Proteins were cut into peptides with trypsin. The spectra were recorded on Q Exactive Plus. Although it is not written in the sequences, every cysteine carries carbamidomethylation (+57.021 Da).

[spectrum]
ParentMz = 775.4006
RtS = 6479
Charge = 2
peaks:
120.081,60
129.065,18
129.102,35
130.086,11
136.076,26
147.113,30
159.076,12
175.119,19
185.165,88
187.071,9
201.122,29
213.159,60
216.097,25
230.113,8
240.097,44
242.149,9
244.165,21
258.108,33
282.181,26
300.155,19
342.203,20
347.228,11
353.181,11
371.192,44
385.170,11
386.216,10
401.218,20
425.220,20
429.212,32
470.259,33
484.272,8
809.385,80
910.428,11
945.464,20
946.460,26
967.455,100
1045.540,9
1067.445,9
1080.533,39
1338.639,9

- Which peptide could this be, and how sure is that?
  VIEQLGTPSAEFMK (0.99)

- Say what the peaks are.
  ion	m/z
y9	967.46
a2	185.17
y7	809.39
b2	213.16
imm. F	120.08
internal-IEQ	371.19
internal-EQ-H2O	240.10
y10	1080.53
y1-H2O	129.10
b4	470.26
internal-EQ	258.11
y1	147.11
b3	342.20
y3	425.22
internal-GT	159.08
internal-PSAE	385.17
y1-NH3	130.09
y8	910.43
internal-IEQ-H2O	353.18
internal-QL	242.15
internal-IEQL	484.27
internal-EQ-CO	230.11

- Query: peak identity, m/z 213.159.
  m/z 213.159 represents b2, namely the first 2 residues (VI), charge 1+.